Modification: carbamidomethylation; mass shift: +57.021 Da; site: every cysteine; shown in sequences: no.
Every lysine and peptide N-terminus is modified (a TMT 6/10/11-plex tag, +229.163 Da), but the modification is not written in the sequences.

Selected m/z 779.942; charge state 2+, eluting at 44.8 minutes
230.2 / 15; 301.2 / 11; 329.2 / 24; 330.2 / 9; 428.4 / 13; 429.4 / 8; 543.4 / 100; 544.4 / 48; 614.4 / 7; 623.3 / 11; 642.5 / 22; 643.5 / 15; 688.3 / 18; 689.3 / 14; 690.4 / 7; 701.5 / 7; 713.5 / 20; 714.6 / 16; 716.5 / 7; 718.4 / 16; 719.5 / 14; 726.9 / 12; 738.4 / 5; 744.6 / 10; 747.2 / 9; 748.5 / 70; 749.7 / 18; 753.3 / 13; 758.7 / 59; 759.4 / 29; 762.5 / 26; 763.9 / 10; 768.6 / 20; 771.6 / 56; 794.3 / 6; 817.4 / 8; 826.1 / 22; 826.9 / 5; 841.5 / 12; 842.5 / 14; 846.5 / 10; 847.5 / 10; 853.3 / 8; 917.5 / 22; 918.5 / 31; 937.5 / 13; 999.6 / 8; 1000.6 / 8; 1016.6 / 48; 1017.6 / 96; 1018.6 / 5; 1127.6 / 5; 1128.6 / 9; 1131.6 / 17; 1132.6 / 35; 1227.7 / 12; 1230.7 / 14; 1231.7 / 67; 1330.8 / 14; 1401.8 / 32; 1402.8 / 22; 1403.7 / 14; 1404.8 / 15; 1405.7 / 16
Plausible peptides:
1. VVDVAQGTQVTGR | confident
Monoisotopic mass: 1557.8678 Da
Bond coverage: 7 of 12
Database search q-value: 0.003
Protein: Proliferation-associated protein 2G4 (PA2G4, Q9UQ80)
Organism: Homo sapiens
Precursor neutral mass: 1557.869 Da
Specificity: one end was not made by the enzyme
Stretches of unproven order: G7-Q9, V10-R13
Peak assignments: y(7) 718.4 | y(8) 846.5 | y(9) 917.5 | y(10) 1016.6 | y(11) 1131.6 | y(12) 1230.7 | b(1) 329.2 | b(2) 428.4 | b(3) 543.4 | b(4) 642.5 | b(5) 713.5 | b(6) 841.5 | b(9) 1127.6 | y(7)-NH3 701.5 | a(1) 301.2 | a(4) 614.4 | b(3) M+1 544.4

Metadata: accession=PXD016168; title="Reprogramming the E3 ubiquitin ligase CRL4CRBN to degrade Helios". Sample: Homo sapiens. Experimental condition: run type: fraction series; strain: Jurkat; material: cells; health: T-cell acute lymphoblastic leukemia cell line; time: 4 hours; tmt channels: vehicle (DMSO) x3, ALV1 1 µM, ALV2 1 µM; fraction: 10. Enzyme used for proteolysis: trypsin. For these measurements the instrument was Orbitrap Fusion Lumos and fragmentation was done by CID. Fragment masses are of low resolution, good to about 0.5 m/z.